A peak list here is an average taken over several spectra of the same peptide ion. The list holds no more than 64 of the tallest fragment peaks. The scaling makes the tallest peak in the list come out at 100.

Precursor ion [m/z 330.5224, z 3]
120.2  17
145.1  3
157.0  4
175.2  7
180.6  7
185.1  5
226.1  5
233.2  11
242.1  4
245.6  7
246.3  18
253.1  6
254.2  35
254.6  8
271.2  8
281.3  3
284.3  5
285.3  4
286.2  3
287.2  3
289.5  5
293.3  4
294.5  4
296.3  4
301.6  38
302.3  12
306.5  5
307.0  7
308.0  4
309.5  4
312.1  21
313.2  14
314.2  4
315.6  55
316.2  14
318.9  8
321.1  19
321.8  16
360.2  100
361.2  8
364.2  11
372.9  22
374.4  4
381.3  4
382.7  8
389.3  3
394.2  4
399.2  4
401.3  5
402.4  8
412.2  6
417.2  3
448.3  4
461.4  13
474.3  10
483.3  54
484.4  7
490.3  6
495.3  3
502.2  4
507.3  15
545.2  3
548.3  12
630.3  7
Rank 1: KPVSAFNAR
ID confidence: near certain, 99%
Other candidates: -
Modified residues: none
Protein: eIF-2-alpha kinase activator gcn1 (gcn1, Q10105)
Fragment ions: 120.2 imm. F, 175.2 y1, 226.1 b2, 233.2 b5-H2O 2+, 246.3 y2, 254.2 y4 2+, 315.6 b6 2+, 360.2 y3, 361.2 y3 isotope, 372.9 b7 2+, 412.2 b4, 483.3 b5, 484.4 b5 isotope, 507.3 y4, 630.3 b6

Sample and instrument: The sample analysed here came from Schizosaccharomyces pombe. MS/MS fragmentation: CID. Expect fragment mass errors of up to 0.5 m/z.